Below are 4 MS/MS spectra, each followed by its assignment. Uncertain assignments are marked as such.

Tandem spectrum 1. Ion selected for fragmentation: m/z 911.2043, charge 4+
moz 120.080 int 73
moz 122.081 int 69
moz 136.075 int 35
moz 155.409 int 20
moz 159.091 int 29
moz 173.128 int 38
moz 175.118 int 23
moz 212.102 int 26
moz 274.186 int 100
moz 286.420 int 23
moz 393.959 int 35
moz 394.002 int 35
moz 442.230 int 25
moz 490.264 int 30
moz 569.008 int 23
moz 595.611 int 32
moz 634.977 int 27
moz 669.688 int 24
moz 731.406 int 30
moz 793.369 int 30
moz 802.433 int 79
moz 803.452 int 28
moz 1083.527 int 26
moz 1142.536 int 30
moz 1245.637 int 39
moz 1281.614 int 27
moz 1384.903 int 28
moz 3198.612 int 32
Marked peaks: y1 +R = 175.118, y2 +V = 274.186, y4 +TD = 490.264, y6 +QI = 731.406, y7 +A = 802.433, y11 = 1245.637, a2 = 173.128, internal LEAQ = 442.230, immonium Y = 136.075
Hits:
- SLEDTKNRYCGQLQM(ox)IQEQISNLEAQITDVR with an M+2 precursor, probability 55%

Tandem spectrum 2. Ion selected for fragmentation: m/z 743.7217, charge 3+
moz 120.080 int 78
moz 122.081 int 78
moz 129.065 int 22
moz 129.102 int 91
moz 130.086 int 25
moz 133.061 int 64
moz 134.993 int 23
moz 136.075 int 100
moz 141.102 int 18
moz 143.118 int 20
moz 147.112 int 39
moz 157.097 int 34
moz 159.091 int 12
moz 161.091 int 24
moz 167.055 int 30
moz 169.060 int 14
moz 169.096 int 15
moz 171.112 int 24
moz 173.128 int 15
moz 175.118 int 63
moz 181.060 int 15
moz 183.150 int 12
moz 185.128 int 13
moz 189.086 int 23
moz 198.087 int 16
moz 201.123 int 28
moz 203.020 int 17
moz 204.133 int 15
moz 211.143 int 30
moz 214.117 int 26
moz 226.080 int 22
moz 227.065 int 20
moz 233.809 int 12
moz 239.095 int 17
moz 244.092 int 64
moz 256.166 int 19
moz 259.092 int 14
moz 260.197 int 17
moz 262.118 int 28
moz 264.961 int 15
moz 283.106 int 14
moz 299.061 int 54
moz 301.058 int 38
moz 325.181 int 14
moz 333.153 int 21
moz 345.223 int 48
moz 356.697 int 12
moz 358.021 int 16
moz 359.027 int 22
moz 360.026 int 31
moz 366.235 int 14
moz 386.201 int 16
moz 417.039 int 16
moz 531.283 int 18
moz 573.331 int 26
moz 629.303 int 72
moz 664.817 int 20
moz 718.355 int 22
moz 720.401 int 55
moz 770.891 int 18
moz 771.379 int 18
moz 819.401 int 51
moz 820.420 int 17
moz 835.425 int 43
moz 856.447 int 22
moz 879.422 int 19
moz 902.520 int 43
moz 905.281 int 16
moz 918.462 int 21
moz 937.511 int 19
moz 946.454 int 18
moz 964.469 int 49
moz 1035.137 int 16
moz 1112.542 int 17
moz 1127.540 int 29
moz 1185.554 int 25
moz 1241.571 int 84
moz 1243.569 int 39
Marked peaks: y1 +K = 147.112, y2 +I = 260.197, y8 = 718.355, y9 +T = 819.401, y10 +V = 918.462, y12 +GH = 1112.542, y14^2 +TD = 664.817, y16^2 +VI = 770.891, y17^2 +V = 820.420, b2 +GV = 157.097, b3 +V = 256.166, y1-NH3 = 130.086, a2 = 129.102, internal NFA = 333.153, immonium F = 120.080
Hits:
- GVVNFAVVITDGHVTGSPCGGIK with an M+2 precursor, probability 65%
- GVVN(deam)FAVVITDGHVTGSPCGGIK with an M+1 precursor, probability 30%
A deamidated peptide is hard to tell from a heavier isotope of the unmodified one.
Protein's organism: Mus musculus

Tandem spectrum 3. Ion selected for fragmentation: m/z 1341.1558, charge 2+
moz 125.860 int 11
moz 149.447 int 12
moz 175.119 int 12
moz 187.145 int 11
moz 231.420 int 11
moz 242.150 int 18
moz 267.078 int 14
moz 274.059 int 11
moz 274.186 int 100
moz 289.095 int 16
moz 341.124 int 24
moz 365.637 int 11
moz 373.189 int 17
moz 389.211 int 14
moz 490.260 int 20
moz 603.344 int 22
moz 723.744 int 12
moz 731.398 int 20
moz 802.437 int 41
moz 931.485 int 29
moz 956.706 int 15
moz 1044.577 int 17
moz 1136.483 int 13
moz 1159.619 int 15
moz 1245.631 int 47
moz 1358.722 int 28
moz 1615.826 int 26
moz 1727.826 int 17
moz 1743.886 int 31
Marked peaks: y1 +R = 175.119, y2 +V = 274.186, y3 +D = 389.211, y4 +T = 490.260, y5 +I = 603.344, y6 +Q = 731.398, y7 +A = 802.437, y8 +E = 931.485, y9 +L = 1044.577, y11 +SN = 1245.631, y12 +I = 1358.722, y14 +EQ = 1615.826, y15 +Q = 1743.886, b2 +YC = 267.078, internal QL = 242.150, internal CGQ = 289.095, internal LQM = 373.189
Hits:
- YCGQLQMIQEQISNLEAQITDVR with an M+1 precursor, probability 95%
Mods: none; Protein's organism: Homo sapiens

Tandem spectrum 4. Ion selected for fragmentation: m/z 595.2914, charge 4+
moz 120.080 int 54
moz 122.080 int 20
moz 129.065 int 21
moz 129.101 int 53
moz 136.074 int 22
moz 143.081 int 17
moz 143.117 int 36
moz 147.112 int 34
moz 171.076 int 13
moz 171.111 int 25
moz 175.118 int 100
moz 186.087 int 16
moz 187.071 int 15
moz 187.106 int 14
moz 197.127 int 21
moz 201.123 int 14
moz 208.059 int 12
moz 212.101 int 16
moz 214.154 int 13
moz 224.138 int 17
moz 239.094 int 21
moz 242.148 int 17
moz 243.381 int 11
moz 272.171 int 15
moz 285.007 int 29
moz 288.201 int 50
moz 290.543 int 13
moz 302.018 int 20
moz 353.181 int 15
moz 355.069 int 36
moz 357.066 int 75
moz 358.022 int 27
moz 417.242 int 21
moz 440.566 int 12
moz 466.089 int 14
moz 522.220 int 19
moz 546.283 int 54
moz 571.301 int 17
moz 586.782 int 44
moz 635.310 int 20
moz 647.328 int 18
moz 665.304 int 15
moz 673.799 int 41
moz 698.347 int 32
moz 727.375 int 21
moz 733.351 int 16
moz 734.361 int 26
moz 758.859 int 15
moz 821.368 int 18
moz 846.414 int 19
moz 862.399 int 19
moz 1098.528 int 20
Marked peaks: y1 +R = 175.118, y2 +I = 288.201, y3 +E = 417.242, y4 +E = 546.283, y5 +T = 647.328, y6 +S = 734.361, b2 +LG = 171.111, b6 = 733.351, b7 +E = 862.399, b9 +VH = 1098.528, b11^2 +TM(ox) = 673.799, b13^2 +LG = 758.859, a2 = 143.117, immonium Y = 136.074
Hits:
- LGQYRN(deam)EVHTM(ox)LGQSTEEIR, probability 85%
- LGQ(deam)YRNEVHTM(ox)LGQSTEEIR, probability 10%
These differ only in where the modification sits.
Mods: deamidation on N6 and oxidation on M11; Error: +1.4 ppm; Protein's organism: Mus musculus

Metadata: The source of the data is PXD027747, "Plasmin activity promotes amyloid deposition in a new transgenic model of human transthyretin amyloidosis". Source organism: Mus musculus. Transgenic mice expressing human transthyretin S52P were seeded with amyloid fibrils to model cardiac ATTR amyloidosis. Amyloid deposits in heart and tongue were microdissected and analysed by proteomics, and alpha2-antiplasmin knockout was tested for effect on amyloid deposition. Digestion protease: trypsin. The mass spectrometer used was Q Exactive, with HCD as the fragmentation method.